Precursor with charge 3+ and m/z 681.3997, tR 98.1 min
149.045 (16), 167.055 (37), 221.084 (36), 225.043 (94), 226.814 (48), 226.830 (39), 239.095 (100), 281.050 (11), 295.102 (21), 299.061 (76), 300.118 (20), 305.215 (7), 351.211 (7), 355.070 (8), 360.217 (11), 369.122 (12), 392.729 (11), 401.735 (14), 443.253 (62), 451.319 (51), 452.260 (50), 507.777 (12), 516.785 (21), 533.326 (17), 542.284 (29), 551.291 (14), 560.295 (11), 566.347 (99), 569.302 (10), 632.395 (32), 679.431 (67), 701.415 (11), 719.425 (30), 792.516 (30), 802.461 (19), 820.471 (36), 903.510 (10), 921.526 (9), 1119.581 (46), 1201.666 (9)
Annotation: 305.22 = intact tag, 443.25 = ESLL internal, 451.32 = y1, 533.33 = b2, 566.35 = y2, 632.40 = b3, 679.43 = y3, 701.42 = b4-H2O, 719.43 = b4, 792.52 = y4, 802.46 = b5-H2O, 820.47 = b5, 903.51 = b6-H2O, 921.53 = b6, 1119.58 = b8-H2O
Rank 1: [+304.2071]-LDVSTTESLLIDK[+304.2071] - 99%
Modified residues: a TMTpro tag on the N-terminus and a TMTpro tag on K13; Formula: C78[13C]14H158N16[15N]4O30; Error: -1.5 ppm; Matched intensity: 42%; Order taken from the database: L1-D2, E7-L9

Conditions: The enzyme used for digestion was trypsin. Run on Orbitrap Fusion Lumos.